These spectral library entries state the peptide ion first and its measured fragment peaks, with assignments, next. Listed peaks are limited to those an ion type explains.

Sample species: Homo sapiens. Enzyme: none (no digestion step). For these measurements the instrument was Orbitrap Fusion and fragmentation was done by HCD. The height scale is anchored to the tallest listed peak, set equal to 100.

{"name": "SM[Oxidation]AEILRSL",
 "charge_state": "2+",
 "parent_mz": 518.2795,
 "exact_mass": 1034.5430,
 "x": [84.044,86.096,102.055,112.087,132.102,171.076,201.087,201.123,215.139,219.134,235.075,242.114,243.134,306.112,314.172,358.209,375.235,435.155,452.732,486.280,488.319,509.274,548.238,601.404,661.321,730.446,801.483,817.424],
 "height": [8,33,4,3,5,17,8,3,3,6,34,5,3,9,7,4,14,8,4,15,27,5,6,26,4,30,100,5],
 "annotation": ["E-H2O immonium","L/I immonium","E immonium","R-NH3 immonium","y1","b2-CH4SO","internal-AE","y2-H2O","internal-EI-CO","y2","b2","b3-CH4SO","internal-EI","b3","internal-AEI","y3-NH3","y3","b4","b8^2","parent-CH4SO^2","y4","parent-H2O^2","b5","y5","b6","y6","y7","b7"]}
Match confidence: 0.99

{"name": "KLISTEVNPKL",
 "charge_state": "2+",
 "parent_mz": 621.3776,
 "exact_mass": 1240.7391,
 "x": [86.096,101.107,224.176,242.186,260.197,300.119,318.130,337.260,355.270,357.250,471.293,672.392,771.461,800.450,868.480,885.504,887.482,1000.566,1113.650],
 "height": [39,13,18,20,25,19,15,22,27,70,17,16,22,13,13,64,69,100,52],
 "annotation": ["L/I immonium","a1","b2-H2O","b2","y2","internal-STE-H2O","internal-STE","b3-H2O","b3","y3","y4","b6","b7","y7","b8-NH3","b8","y8","y9","y10"]}
Match confidence: 0.99

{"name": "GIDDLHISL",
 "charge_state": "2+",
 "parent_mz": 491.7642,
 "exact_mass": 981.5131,
 "x": [86.096,110.071,132.102,143.118,171.113,201.124,219.134,223.155,251.150,286.140,338.183,364.234,366.177,401.167,426.218,469.277,479.260,481.205,482.759,582.361,651.306,697.388,764.388,794.404,812.415,851.425],
 "height": [54,42,9,100,29,4,5,8,13,4,2,4,4,2,2,5,3,26,4,5,3,7,7,3,61,8],
 "annotation": ["L/I immonium","H immonium","y1","a2","b2","y2-H2O","y2","internal-LH-CO","internal-LH","b3","internal-HIS","internal-LHI","internal-DLH","b4","b8^2","y4","internal-DLHI","internal-DDLH","parent-H2O^2","y5","b6","y6","b7","y7-H2O","y7","b8"]}
Match confidence: 0.99